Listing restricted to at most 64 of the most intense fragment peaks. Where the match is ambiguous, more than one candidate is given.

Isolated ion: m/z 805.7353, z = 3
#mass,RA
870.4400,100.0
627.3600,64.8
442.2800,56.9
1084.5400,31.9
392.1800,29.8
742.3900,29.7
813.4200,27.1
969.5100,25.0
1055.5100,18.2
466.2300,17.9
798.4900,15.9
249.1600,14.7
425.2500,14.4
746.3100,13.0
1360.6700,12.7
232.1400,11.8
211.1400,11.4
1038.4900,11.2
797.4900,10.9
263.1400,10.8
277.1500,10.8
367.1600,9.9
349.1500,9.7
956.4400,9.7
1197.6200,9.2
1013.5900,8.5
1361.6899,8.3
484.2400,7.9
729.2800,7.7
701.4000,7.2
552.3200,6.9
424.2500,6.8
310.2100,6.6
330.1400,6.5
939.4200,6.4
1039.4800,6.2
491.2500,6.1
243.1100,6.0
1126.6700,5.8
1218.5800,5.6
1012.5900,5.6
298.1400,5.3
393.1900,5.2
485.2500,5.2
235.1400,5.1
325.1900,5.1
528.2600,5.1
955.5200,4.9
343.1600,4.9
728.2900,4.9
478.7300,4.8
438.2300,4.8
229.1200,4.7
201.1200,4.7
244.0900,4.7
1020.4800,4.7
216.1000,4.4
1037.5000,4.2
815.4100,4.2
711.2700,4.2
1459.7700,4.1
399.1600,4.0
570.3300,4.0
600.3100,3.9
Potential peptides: {"GANSSSQNPLVYLDVGADGQPLGR": 0.99}
Elemental formula: C102H163N31O37 | Monoisotopic mass: 2414.1826 Da | Matched intensity: 71% | Backbone bonds with an ion: 15 of 23 | Taxon: Rattus norvegicus | Observed mass: 2414.184 Da
Fragment ions: 232.1400 = y2+, 442.2800 = y4+, 570.3300 = y5+, 627.3600 = y6+, 742.3900 = y7+, 813.4200 = y8+, 870.4400 = y9+, 969.5100 = y10+, 485.2500 = y10++, 1084.5400 = y11+, 1197.6200 = y12+, 1360.6700 = y13+, 1459.7700 = y14+, 243.1100 = b3+, 330.1400 = b4+, 746.3100 = b8+, 956.4400 = b10+, 1055.5100 = b11+, 1218.5800 = b12+, 425.2500 = y4-NH3+, 399.1600 = b5-H2O+, 728.2900 = b8-H2O+, 729.2800 = b8-NH3+, 939.4200 = b10-NH3+, 1037.5000 = b11-H2O+, 1038.4900 = b11-NH3+, 229.1200 = internal LD, 244.0900 = internal GAD, 263.1400 = internal VY, 310.2100 = internal PLV, 343.1600 = internal DVGA, 392.1800 = internal YLD, 491.2500 = internal VYLD

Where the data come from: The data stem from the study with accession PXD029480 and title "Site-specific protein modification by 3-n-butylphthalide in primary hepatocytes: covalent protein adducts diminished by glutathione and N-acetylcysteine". The sample was obtained from Rattus norvegicus. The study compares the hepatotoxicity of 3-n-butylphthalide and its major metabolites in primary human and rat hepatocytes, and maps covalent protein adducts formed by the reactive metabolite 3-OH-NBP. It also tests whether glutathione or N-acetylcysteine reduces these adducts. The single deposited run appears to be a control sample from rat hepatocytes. The proteins had been digested by trypsin. Spectra were acquired on Q Exactive HF-X.